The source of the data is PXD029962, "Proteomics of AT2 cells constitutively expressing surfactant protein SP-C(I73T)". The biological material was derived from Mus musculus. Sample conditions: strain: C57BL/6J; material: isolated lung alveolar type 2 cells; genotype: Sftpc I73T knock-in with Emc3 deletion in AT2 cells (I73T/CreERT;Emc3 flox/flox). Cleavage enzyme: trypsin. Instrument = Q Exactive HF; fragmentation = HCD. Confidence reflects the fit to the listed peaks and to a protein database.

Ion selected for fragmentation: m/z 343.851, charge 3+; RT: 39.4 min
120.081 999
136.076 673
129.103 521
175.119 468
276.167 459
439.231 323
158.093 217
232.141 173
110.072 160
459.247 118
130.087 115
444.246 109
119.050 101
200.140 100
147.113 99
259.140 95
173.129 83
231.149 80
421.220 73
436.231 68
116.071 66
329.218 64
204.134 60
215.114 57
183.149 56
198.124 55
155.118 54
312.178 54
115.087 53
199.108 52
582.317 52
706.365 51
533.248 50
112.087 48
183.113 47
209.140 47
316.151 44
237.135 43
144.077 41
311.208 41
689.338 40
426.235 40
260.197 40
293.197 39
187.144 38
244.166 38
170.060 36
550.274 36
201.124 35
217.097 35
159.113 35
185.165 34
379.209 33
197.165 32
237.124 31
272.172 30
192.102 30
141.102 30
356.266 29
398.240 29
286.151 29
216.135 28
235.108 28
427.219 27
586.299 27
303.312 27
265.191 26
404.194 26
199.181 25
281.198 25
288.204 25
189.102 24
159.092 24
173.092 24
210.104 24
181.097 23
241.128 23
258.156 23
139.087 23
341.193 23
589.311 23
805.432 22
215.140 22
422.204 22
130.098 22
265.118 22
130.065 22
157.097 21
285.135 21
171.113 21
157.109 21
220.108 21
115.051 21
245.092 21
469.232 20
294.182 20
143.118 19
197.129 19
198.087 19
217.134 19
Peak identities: 175.119 = y1+ | 276.167 = y2+ | 439.231 = y3+ | 586.299 = y4+ | 216.135 = b2+ | 329.218 = b3+ | 444.246 = b4+ | 157.109 = y1-H2O+ | 158.093 = y1-NH3+ | 258.156 = y2-H2O+ | 259.140 = y2-NH3+ | 421.220 = y3-H2O+ | 422.204 = y3-NH3+ | 198.124 = b2-H2O+ | 199.108 = b2-NH3+ | 311.208 = b3-H2O+ | 426.235 = b4-H2O+ | 427.219 = b4-NH3+ | 173.129 = internal-SL-CO | 183.113 = internal-SL-H2O | 201.124 = internal-SL | 237.124 = internal-YT-CO | 265.118 = internal-YT | 316.151 = internal-SLD | 112.087 = Imm-R-NH3 | 120.081 = Imm-F | 136.076 = Imm-Y
Plausible peptides:
  KSLDFYTR, 99%
Backbone bonds with an ion: 6 of 7
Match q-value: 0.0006
Source protein: Lactoylglutathione lyase (Glo1, Q9CPU0)
Protein's organism: Mus musculus
Residues whose order the peaks leave open: K1-S2